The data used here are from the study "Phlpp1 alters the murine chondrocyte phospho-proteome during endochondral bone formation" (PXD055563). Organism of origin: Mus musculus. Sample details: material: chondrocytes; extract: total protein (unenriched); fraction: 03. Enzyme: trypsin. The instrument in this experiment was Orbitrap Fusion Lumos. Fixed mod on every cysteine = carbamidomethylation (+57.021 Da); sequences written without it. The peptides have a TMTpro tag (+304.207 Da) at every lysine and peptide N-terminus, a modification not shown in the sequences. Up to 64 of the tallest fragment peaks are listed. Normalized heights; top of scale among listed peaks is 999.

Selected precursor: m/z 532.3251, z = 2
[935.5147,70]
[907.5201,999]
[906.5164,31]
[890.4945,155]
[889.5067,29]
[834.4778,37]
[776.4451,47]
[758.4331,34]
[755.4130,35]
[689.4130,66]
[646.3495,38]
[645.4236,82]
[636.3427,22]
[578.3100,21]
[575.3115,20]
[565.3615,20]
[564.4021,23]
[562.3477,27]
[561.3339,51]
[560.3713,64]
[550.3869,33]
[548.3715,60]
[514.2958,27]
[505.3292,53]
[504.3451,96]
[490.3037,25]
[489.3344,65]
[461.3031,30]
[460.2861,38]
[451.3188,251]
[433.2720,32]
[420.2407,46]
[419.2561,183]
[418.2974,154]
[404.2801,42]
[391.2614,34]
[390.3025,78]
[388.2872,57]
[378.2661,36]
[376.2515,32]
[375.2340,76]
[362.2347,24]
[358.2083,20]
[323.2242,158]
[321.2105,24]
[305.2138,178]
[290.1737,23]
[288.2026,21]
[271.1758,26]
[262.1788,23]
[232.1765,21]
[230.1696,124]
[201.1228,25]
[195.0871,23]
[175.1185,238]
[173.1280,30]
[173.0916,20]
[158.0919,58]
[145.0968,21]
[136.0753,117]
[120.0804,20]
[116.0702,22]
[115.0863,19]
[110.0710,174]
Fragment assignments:
158.0919: y1-NH3
175.1185: y1
271.1758: y2-NH3
288.2026: y2
305.2138: cleaved tag
358.2083: y3-NH3
375.2340: y3
390.3025: a1
418.2974: b1
489.3344: b2
560.3713: b3
575.3115: y5
646.3495: y6
689.4130: b4
758.4331: b5-H2O
776.4451: b5
Sequences that fit: {"LAAESLR": "probable, 95%"}
Theoretical neutral mass: 1062.6358 Da
Error: -0.1 ppm
Matched intensity: 25%
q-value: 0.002
Neutral mass: 1062.636 Da